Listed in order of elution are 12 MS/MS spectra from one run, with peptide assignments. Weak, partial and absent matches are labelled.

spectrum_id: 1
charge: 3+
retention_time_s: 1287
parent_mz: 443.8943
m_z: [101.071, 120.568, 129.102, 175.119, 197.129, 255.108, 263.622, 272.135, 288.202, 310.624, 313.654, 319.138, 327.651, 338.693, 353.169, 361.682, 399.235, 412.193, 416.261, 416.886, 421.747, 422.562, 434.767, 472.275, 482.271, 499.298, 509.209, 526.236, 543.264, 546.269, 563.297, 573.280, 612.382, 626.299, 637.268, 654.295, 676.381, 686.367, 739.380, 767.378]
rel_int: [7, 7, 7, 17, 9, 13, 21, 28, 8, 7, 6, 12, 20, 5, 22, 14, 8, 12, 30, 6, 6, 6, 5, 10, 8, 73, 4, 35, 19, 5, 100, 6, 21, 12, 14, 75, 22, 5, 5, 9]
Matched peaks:
m/z 175.119: y1
m/z 288.202: y2
m/z 416.261: y3
m/z 563.297: y4
m/z 676.381: y5
m/z 338.693: y5(2+)
m/z 412.193: b3
m/z 526.236: b4
m/z 263.622: b4(2+)
m/z 654.295: b5
m/z 327.651: b5(2+)
m/z 767.378: b6
m/z 399.235: y3-17
m/z 499.298: y4-64
m/z 546.269: y4-17
m/z 612.382: y5-64
m/z 509.209: b4-17
m/z 255.108: b4-17(2+)
m/z 637.268: b5-17
m/z 319.138: b5-17(2+)
m/z 626.299: a5
m/z 739.380: a6
m/z 422.562: parent-64(3+)
m/z 101.071: imm(Q)
Peptide matches:
* [Delta:H(2)C(2)]-DRNNQIM[Oxidation]QLR, 50%

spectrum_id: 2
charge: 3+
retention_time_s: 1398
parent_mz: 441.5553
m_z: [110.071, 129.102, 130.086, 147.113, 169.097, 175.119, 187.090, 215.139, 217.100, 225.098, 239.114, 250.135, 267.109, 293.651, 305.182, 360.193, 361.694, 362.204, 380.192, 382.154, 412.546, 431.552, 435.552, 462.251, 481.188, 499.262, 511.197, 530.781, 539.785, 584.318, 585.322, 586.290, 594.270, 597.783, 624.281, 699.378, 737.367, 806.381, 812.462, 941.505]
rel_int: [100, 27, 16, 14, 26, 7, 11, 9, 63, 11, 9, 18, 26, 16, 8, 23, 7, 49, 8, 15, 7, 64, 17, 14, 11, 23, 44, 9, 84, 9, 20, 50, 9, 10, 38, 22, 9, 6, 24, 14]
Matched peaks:
m/z 147.113: y1
m/z 305.182: y3
m/z 362.204: y4
m/z 499.262: y5
m/z 250.135: y5(2+)
m/z 586.290: y6
m/z 293.651: y6(2+)
m/z 699.378: y7
m/z 812.462: y8
m/z 941.505: y9
m/z 539.785: y10(2+)
m/z 360.193: y10(3+)
m/z 382.154: b3
m/z 511.197: b4
m/z 624.281: b5
m/z 737.367: b6
m/z 129.102: y1-18
m/z 130.086: y1-17
m/z 462.251: y9-18(2+)
m/z 530.781: y10-18(2+)
m/z 806.381: b7-18
m/z 217.100: a2
m/z 435.552: parent-18(3+)
m/z 225.098: int(SH)
m/z 239.114: int(HE-28)
m/z 267.109: int(HE)
m/z 380.192: int(HEL)
m/z 110.071: imm(H)
Peptide matches:
* [Delta:H(2)C(2)]-SMHELISHGGTK, 85%
Precursor error: -0.6 ppm; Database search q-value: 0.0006

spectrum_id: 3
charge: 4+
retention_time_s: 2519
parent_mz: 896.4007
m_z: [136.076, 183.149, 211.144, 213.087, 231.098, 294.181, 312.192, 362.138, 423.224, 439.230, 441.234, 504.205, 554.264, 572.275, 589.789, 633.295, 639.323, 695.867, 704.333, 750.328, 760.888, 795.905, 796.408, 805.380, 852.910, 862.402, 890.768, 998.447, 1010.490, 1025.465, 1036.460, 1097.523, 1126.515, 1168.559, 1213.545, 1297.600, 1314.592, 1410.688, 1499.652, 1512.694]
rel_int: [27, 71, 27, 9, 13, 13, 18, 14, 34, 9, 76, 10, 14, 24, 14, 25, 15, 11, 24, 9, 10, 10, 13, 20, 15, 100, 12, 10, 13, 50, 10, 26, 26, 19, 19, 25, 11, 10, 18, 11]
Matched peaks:
m/z 633.295: y5
m/z 704.333: y6
m/z 805.380: y7
m/z 862.402: y8
m/z 1025.465: y9
m/z 1126.515: y10
m/z 1213.545: y11
m/z 1314.592: y12
m/z 1512.694: y14
m/z 211.144: b2
m/z 312.192: b3
m/z 441.234: b4
m/z 572.275: b5
m/z 294.181: b3-18
m/z 423.224: b4-18
m/z 554.264: b5-18
m/z 183.149: a2
m/z 213.087: int(PD)
m/z 231.098: int(TE)
m/z 362.138: int(TEM)
m/z 504.205: int(PDYQ)
m/z 136.076: imm(Y)
Peptide matches:
* [Delta:H(2)C(2)]-ALTEMPDYQAADERPNNQPTTSTYGTANTENR, 40%

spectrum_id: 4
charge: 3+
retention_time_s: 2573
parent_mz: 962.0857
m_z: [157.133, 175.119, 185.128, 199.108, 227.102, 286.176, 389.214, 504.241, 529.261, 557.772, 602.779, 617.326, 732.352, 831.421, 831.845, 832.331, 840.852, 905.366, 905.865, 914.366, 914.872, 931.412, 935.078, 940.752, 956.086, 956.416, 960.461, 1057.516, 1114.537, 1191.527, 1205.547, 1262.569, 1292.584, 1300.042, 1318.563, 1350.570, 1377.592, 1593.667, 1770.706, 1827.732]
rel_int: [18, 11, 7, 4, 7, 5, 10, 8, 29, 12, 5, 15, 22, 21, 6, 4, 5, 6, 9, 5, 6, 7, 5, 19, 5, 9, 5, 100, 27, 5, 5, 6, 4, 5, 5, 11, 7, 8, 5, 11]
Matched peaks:
m/z 175.119: y1
m/z 389.214: y3
m/z 504.241: y4
m/z 617.326: y5
m/z 732.352: y6
m/z 831.421: y7
m/z 960.461: y8
m/z 1057.516: y9
m/z 529.261: y9(2+)
m/z 602.779: y10(2+)
m/z 1300.042: y22(2+)
m/z 1350.570: y23(2+)
m/z 185.128: b2
m/z 286.176: b3
m/z 931.412: b8
m/z 1191.527: b10
m/z 1262.569: b11
m/z 1377.592: b12
m/z 1593.667: b14
m/z 840.852: b15(2+)
m/z 1827.732: b16
m/z 914.366: b16(2+)
m/z 1318.563: y23-64(2+)
m/z 831.845: b15-18(2+)
m/z 905.366: b16-18(2+)
m/z 905.865: b16-17(2+)
m/z 157.133: a2
m/z 940.752: parent-64(3+)
m/z 956.086: parent-18(3+)
m/z 956.416: parent-17(3+)
m/z 199.108: int(PE-28)
m/z 227.102: int(PE)
m/z 914.872: b16(2+)+i
Peptide matches:
* ALTSDDD[Carbamidomethyl]RPYADTDSM[Oxidation]PEVDLDVDR, 25%
* ALTSDD[Carbamidomethyl]DRPYADTDSM[Oxidation]PEVDLDVDR, 25%
* ALTSD[Carbamidomethyl]DDRPYADTDSM[Oxidation]PEVDLDVDR, 25%
Too few site-determining ions to place the modification firmly.

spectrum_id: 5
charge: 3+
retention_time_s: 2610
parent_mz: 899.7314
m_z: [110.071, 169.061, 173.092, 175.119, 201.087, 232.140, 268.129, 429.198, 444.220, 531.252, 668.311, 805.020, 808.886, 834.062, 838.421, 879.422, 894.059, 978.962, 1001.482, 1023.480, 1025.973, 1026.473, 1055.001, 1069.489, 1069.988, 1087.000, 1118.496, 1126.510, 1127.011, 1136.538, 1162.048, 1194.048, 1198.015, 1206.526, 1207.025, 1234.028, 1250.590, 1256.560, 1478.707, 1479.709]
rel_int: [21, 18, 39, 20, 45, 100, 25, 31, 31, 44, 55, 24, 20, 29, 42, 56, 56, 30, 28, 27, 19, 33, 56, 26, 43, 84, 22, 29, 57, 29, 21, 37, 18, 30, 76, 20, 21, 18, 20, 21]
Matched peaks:
m/z 175.119: y1
m/z 232.140: y2
m/z 444.220: y4
m/z 531.252: y5
m/z 668.311: y6
m/z 838.421: y8
m/z 1001.482: y9
m/z 1478.707: y13
m/z 1025.973: y18(2+)
m/z 1069.489: y19(2+)
m/z 1126.510: y20(2+)
m/z 1206.526: y21(2+)
m/z 1198.015: y21-17(2+)
m/z 169.061: b2-18
m/z 268.129: b3-18
m/z 894.059: parent-17(3+)
m/z 110.071: imm(H)
m/z 1026.473: y18(2+)+i
m/z 1069.988: y19(2+)+i
m/z 1127.011: y20(2+)+i
m/z 1207.025: y21(2+)+i
m/z 1479.709: y13+i
Peptide matches:
* [Acetyl]-GSVC[Carbamidomethyl]NSSNSFHSLNYYGIHSPDGR, 80%

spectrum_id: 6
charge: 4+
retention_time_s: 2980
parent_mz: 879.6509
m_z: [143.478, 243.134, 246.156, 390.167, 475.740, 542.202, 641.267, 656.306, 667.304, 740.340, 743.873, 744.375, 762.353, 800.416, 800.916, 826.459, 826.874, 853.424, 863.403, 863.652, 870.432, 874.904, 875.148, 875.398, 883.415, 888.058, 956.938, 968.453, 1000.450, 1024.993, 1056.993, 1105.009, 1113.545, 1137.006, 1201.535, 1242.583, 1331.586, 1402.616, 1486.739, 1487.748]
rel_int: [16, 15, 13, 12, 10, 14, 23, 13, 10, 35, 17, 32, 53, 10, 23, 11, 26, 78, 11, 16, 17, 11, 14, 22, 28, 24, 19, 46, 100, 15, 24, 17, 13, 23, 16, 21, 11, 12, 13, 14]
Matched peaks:
m/z 246.156: y2
m/z 762.353: y12(2+)
m/z 826.874: y13(2+)
m/z 883.415: y14(2+)
m/z 956.938: y15(2+)
m/z 1000.450: y16(2+)
m/z 667.304: y16(3+)
m/z 1056.993: y17(2+)
m/z 1137.006: y18(2+)
m/z 1201.535: y19(2+)
m/z 1331.586: y21(2+)
m/z 888.058: y21(3+)
m/z 542.202: b5
m/z 641.267: b6
m/z 740.340: b7
m/z 853.424: b8
m/z 475.740: b9(2+)
m/z 1113.545: b10
m/z 1242.583: b11
m/z 1402.616: b12
m/z 968.453: y16-64(2+)
m/z 1024.993: y17-64(2+)
m/z 1105.009: y18-64(2+)
m/z 863.403: parent-64(4+)
m/z 874.904: parent-18(4+)
m/z 875.148: parent-17(4+)
m/z 243.134: int(IE)
m/z 390.167: int(PYE)
m/z 863.652: parent-64(4+)+i
m/z 875.398: parent-17(4+)+i
Peptide matches:
* MTDGHVVLPYEC[Carbamidomethyl]ISM[Oxidation]IEPHREAYEEHEAR at M+1, 99%
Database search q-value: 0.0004

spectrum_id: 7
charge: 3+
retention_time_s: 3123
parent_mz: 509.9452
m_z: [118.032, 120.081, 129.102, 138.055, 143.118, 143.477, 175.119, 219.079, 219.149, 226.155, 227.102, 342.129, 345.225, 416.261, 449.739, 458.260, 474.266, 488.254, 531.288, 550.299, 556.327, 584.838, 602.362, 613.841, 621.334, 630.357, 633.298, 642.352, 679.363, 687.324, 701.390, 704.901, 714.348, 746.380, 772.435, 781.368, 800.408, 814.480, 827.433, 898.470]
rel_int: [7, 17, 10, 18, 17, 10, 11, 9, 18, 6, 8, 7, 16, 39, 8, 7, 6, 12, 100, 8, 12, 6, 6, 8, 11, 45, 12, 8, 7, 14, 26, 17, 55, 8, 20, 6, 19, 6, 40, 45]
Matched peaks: none made
Peptide matches: no confident match

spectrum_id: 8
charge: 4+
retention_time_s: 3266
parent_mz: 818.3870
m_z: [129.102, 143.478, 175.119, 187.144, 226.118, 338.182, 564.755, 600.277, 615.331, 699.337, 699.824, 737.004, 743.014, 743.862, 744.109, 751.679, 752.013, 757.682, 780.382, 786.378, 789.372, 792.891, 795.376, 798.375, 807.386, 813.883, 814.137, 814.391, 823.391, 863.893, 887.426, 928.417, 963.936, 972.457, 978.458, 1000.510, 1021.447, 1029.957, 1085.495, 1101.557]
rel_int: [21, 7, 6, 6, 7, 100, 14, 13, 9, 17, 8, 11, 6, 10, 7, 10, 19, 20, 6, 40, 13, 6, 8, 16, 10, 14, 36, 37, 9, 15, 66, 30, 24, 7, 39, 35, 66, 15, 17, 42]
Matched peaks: none made
Peptide matches: no confident match

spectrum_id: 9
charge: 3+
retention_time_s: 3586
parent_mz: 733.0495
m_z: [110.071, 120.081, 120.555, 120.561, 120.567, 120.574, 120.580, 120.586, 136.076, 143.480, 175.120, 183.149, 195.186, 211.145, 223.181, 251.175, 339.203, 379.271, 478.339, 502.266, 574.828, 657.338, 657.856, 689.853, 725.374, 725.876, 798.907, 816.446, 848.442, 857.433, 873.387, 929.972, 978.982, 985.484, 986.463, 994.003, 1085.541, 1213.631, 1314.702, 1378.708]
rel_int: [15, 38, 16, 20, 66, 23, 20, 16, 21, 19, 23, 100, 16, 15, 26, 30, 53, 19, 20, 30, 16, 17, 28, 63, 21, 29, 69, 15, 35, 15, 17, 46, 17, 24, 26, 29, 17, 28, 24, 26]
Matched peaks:
m/z 175.120: y1
m/z 1378.708: y11
m/z 689.853: y11(2+)
m/z 725.374: y12(2+)
m/z 798.907: y13(2+)
m/z 848.442: y14(2+)
m/z 929.972: y15(2+)
m/z 994.003: y16(2+)
m/z 211.145: b2
m/z 339.203: b3
m/z 502.266: b4
m/z 1314.702: y11-64
m/z 657.856: y11-64(2+)
m/z 816.446: y14-64(2+)
m/z 985.484: y16-17(2+)
m/z 1213.631: b11-64
m/z 183.149: a2
m/z 120.081: imm(F)
m/z 136.076: imm(Y)
m/z 725.876: y12(2+)+i
Peptide matches:
* [Delta:H(2)C(2)]-AIQYVFAPDVM[Oxidation]EKDFLLR, 35%

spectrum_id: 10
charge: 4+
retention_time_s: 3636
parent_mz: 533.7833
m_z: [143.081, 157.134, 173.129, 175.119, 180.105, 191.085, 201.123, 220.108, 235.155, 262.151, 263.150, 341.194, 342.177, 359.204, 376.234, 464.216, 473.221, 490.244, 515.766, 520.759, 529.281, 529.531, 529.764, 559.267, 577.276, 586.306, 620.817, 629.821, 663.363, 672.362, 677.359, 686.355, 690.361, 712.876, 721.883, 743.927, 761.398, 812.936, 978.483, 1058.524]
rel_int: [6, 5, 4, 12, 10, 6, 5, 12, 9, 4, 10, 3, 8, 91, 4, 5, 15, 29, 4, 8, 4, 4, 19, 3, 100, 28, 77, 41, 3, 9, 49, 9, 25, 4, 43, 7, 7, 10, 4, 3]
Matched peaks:
m/z 175.119: y1
m/z 262.151: y2
m/z 359.204: y3
m/z 180.105: y3(2+)
m/z 490.244: y4
m/z 577.276: y5
m/z 690.361: y6
m/z 761.398: y7
m/z 529.281: y14(3+)
m/z 263.150: b2
m/z 376.234: b3
m/z 473.221: b8(2+)
m/z 1058.524: b9
m/z 529.764: b9(2+)
m/z 586.306: b10(2+)
m/z 629.821: b11(2+)
m/z 721.883: b13(2+)
m/z 341.194: y3-18
m/z 342.177: y3-17
m/z 559.267: y5-18
m/z 464.216: b8-18(2+)
m/z 520.759: b9-18(2+)
m/z 620.817: b11-18(2+)
m/z 677.359: b12-18(2+)
m/z 712.876: b13-18(2+)
m/z 812.936: b15-18(2+)
m/z 235.155: a2
m/z 529.531: parent-17(4+)
m/z 173.129: int(LS-28)
m/z 201.123: int(LS)
Peptide matches:
* [Delta:H(2)C(2)]-VHINGC[Carbamidomethyl]HTLLSLALSMPSR, 85%
Precursor error: +0.5 ppm; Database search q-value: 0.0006

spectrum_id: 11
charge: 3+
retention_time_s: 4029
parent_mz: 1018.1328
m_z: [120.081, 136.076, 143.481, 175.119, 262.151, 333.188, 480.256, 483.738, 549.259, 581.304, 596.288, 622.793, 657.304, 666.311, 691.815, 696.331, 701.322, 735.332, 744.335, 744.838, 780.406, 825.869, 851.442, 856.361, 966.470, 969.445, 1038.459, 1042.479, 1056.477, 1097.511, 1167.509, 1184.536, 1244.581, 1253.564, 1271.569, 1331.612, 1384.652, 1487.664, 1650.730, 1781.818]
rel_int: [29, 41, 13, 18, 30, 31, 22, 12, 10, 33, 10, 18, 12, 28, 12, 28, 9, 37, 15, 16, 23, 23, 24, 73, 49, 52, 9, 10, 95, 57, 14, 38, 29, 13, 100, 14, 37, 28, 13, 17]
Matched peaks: none made
Peptide matches: no confident match

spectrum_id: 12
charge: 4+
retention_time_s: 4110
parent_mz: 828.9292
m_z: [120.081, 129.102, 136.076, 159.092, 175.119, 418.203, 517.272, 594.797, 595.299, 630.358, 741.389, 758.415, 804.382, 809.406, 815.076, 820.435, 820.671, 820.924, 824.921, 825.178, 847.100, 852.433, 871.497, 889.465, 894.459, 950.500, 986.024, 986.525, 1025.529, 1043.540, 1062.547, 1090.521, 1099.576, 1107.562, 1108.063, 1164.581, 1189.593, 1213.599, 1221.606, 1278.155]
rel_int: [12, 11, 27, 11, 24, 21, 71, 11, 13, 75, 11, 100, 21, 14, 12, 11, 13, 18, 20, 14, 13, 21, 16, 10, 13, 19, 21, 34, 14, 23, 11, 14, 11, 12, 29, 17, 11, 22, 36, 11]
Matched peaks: none made
Peptide matches: not identified

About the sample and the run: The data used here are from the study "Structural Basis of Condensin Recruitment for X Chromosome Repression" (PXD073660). The sample derives from Caenorhabditis elegans. Protease for the digest: trypsin. Acquisition was done on Orbitrap Ascend.